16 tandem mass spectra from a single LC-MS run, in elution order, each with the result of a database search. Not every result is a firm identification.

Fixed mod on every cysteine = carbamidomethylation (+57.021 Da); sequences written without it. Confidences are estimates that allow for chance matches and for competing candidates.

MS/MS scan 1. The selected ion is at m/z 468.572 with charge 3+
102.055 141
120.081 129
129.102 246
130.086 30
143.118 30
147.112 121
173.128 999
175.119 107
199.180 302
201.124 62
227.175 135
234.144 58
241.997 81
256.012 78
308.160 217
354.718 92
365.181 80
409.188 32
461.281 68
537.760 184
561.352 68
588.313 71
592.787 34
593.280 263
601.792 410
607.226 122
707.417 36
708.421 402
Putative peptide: SLQAYRESFSSK at M+1
Probability correct: 85%
Alternative assignments: other (confidence 15%)
Molecular formula: C61H95N17O21
Peak labels: 173.128: a2+; 601.792: y10++; 593.280: y10-NH3++; 129.102: y1-H2O+; 537.760: y9++; 102.055: imm(E); 120.081: imm(F); 147.112: y1+; 201.124: b2+; 234.144: y2+; 592.787: y10-H2O++; 130.086: y1-NH3+

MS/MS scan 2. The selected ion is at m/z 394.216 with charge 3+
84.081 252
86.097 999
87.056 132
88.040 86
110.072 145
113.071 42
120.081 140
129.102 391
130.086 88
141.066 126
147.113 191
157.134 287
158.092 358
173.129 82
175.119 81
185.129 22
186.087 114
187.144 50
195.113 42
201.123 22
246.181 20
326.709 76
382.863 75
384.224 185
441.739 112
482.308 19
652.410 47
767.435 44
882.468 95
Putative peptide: none found

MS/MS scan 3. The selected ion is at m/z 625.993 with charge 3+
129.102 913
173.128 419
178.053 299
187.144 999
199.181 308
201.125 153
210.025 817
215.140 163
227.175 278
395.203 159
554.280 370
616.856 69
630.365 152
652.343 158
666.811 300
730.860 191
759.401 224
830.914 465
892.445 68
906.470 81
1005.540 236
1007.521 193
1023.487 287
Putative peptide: TLSLKADDLEHYKGER at M+1
Probability correct: 60%
Alternative assignments: TLSLKGEDLEHYKGER at M+1 (confidence 30%)
More than one peptide fits the precursor and some of the fragments.
Peak labels for the first candidate: 187.144: a2+; 830.914: y14++; 554.280: y14+++; 666.811: y11++; 730.860: y12++; 215.140: b2+; 395.203: y6++; 652.343: y5+

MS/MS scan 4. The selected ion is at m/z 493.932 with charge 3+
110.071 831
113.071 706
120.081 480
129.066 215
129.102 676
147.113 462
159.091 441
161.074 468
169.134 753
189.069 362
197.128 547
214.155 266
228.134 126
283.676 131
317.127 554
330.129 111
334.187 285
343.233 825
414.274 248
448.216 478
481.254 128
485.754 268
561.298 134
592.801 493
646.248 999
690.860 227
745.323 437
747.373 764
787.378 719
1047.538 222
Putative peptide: VPVHFIN[+0.9840]EEAPVK
Probability correct: 95%
Alternative assignments: none in contention
Molecular formula: C69H106N16O20
Peak labels: 110.071: imm(H); 343.233: y3+; 169.134: a2+; 787.378: y7+; 129.102: y1-H2O+; 197.128: b2+; 592.801: y10++; 120.081: imm(F); 147.113: y1+; 334.187: int. PVH; 414.274: y4+; 690.860: y12++; 1047.538: y9+; 481.254: int. PVHF; 330.129: int. EEA

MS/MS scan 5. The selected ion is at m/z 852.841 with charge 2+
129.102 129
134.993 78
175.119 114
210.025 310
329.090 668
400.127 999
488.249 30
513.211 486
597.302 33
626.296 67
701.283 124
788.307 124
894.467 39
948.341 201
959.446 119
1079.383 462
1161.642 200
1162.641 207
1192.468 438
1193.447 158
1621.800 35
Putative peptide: CN[-17.0265]AAIIMCSPCCHK
Probability correct: 75%
Alternative assignments: other (confidence 25%)
Peak labels: 400.127: b4+; 329.090: b3+; 513.211: b5+; 1079.383: y8+; 1192.468: y9+; 948.341: y7+; 129.102: y1-H2O+; 701.283: y5+; 626.296: b6+

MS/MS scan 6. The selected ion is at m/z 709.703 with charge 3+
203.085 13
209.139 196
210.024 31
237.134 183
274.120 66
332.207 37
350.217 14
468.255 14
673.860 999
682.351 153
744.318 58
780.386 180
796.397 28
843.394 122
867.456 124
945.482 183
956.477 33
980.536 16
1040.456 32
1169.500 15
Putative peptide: HVLLSDDPRVDQALTQYR at M+1
Probability correct: 60%
Alternative assignments: other (confidence 40%)
Peak labels: 673.860: y11++; 209.139: a2+; 945.482: y16++; 237.134: b2+; 780.386: b7+; 332.207: b3-H2O+; 350.217: b3+; 468.255: int. DPRV

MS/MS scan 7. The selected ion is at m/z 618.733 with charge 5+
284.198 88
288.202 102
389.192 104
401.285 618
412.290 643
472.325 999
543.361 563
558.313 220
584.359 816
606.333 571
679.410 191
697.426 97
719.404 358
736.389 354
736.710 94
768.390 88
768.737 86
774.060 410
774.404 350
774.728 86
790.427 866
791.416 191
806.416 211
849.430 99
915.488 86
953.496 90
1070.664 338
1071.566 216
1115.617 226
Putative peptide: KLGLPSTANSGGVHNLFVSHGVEDQAALIR at M+2
Probability correct: 40%
Alternative assignments: KLGLPSTAN[+0.9840]SGGVHNLFVSHGVEDQAALIR at M+1 (confidence 25%); KLGLPSTANAGGVHNLYVSHGVEDQAALIR at M+2 (confidence 15%); KLGLPSTANSGGVHN[+0.9840]LFVSHGVEDQAALIR at M+1 (confidence 10%)
Peak labels for the first candidate: 472.325: y4+; 412.290: b4+; 401.285: y3+; 543.361: y5+; 774.060: y22+++; 1071.566: y10+; 806.416: b24+++; 679.410: b7-H2O+; 288.202: y2+; 697.426: b7+; 953.496: y17++; 284.198: int. LGL; 915.488: y8+

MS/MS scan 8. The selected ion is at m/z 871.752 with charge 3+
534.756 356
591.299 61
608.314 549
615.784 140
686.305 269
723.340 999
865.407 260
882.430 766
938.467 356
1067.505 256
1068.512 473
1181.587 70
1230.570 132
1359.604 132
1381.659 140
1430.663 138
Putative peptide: LRDDGEPVWLAEYESKN[+0.9840]GYAAAR at M+2
Probability correct: 90%
Alternative assignments: none in contention
Molecular formula: C115H171N31O39
Peak labels: 723.340: y7+; 882.430: b8+; 608.314: y6+; 1068.512: b9+; 938.467: y9+; 534.756: b9++; 686.305: b6+; 865.407: y15++; 1067.505: y10+; 615.784: y11++; 1381.659: b12+; 1430.663: y13+; 1359.604: y12+; 1230.570: y11+; 1181.587: b10+; 591.299: b10++

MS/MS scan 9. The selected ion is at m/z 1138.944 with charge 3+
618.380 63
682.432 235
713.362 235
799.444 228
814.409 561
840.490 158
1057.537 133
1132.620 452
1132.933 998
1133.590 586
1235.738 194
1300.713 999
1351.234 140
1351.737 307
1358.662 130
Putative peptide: VYLEAHTPLDDQGNPSVVDKHTAVINALLKR at M+1
Probability correct: 60%
Alternative assignments: other (confidence 40%)
Peak labels: 1300.713: y24++; 1132.933: prec-NH3+++; 814.409: b7+; 1351.737: y25++ isotope; 713.362: b6+; 682.432: y12++; 1351.234: y25++; 618.380: y11++

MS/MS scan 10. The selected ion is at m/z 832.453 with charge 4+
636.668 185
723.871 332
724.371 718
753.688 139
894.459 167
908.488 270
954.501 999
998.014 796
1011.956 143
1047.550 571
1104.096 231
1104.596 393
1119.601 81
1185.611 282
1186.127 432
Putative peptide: LKDTTIGNIYLVSPGHINGTGHWNHNLLLK at M+1
Probability correct: 60%
Alternative assignments: other (confidence 40%)
Peak labels: 954.501: y17++; 998.014: y18++; 1047.550: y19++; 1104.596: y20++ isotope; 1104.096: y20++; 636.668: y17+++; 1119.601: b10+

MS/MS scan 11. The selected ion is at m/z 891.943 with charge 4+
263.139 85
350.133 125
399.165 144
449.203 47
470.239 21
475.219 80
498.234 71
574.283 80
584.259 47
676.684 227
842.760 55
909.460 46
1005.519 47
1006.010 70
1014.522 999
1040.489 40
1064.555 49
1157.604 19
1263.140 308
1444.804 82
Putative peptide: YVETVYGEVPDWVPLEEN[+0.9840]GVKFEAPVREGQK
Probability correct: 60%
Alternative assignments: other (confidence 40%)
Peak labels: 1014.522: y18++; 1263.140: y22++; 676.684: y18+++; 399.165: int. PDW; 350.133: int. YGE; 263.139: b2+; 1444.804: y13+; 475.219: b4-H2O+; 574.283: b5-H2O+; 498.234: int. VPDW; 1006.010: y18-NH3++; 1005.519: y18-H2O++; 584.259: int. PLEEN[+0.9840]; 449.203: int. VYGE; 909.460: y16++; 1040.489: b9+

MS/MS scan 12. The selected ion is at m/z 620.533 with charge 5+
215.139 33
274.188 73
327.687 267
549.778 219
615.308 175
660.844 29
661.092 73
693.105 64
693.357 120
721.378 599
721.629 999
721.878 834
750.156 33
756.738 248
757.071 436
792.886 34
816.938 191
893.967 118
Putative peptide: TLLETRDPLYREIADLVVETDERPPR at M+2
Probability correct: 60%
Alternative assignments: other (confidence 40%)
Peak labels: 757.071: y19+++ isotope; 327.687: y5++; 756.738: y19+++; 549.778: y9++; 893.967: b15++; 215.139: b2+

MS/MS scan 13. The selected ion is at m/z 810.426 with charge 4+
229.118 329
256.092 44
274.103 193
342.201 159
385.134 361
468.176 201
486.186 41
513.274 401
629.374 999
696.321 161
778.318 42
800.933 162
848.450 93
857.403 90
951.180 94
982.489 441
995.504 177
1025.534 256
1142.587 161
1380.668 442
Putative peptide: DGTLNLTGLFKLPASEAKPEEPPSDPFPLR at M+2
Probability correct: 55%
Alternative assignments: other (confidence 45%)
Peak labels: 629.374: y5+; 1380.668: y12+; 982.489: y18++; 513.274: y9++; 1025.534: y9+; 274.103: b3+; 256.092: b3-H2O+

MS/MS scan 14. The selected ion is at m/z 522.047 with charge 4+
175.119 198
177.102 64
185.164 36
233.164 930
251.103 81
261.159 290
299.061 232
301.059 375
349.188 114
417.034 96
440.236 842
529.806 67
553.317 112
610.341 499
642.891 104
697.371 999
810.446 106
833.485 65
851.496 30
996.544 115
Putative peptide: FLVLSHTLLSYLSGLGAHR at M+1
Probability correct: 90%
Alternative assignments: none in contention
Molecular formula: C97H154N26O25
Peak labels: 697.371: y7+; 233.164: a2+; 440.236: y4+; 610.341: y6+; 261.159: b2+; 175.119: y1+; 349.188: y7++; 553.317: y5+; 810.446: y8+; 251.103: int. SY

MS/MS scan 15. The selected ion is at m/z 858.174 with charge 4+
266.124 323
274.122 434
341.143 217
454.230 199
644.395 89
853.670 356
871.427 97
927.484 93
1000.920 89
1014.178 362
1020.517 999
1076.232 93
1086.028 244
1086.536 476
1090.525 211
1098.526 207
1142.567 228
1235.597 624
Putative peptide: HQKVYATMGELMGEIHALAIHTYTAEEWAK at M+1
Probability correct: 60%
Alternative assignments: other (confidence 40%)
Peak labels: 1020.517: y18++; 1235.597: y22++; 1086.536: y19++ isotope; 853.670: prec-NH3++++; 266.124: b2+; 1086.028: y19++; 1142.567: y20++; 1098.526: y9+; 927.484: y16++

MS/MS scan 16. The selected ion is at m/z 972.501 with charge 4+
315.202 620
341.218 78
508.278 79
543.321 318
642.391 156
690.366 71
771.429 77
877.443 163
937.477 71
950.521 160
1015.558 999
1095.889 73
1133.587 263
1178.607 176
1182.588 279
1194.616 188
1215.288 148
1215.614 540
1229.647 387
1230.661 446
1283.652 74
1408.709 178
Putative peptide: LQVM[+15.9949]IFEELVEHKLEQPHFITEYPFEVSPLAR at M+2
Probability correct: 80%
Alternative assignments: LQVM[+15.9949]IFEELVEHKLEQ[+0.9840]PHFITEYPFEVSPLAR at M+1 (confidence 5%)
Deamidation and a 13C precursor both add about 1 Da.
Peak labels for the first candidate: 1015.558: y9+; 1215.614: y30+++ isotope; 543.321: y5+; 1182.588: b19++; 1408.709: y12+; 1178.607: y10+; 877.443: b7+; 642.391: y6+; 1215.288: y30+++; 508.278: y9++; 341.218: b3+; 771.429: y7+

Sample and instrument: Material from Pseudomonas putida KT2440 was analysed. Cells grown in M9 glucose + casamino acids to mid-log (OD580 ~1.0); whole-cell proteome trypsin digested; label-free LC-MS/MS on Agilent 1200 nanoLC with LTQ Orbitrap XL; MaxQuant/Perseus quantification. Sample conditions: strain: PaW85 (KT2440 isogenic); material: whole cells; genotype: wild type; medium: M9 glucose + casamino acids; time: mid-log phase. Enzyme: trypsin. Analysis was carried out on LTQ Orbitrap XL.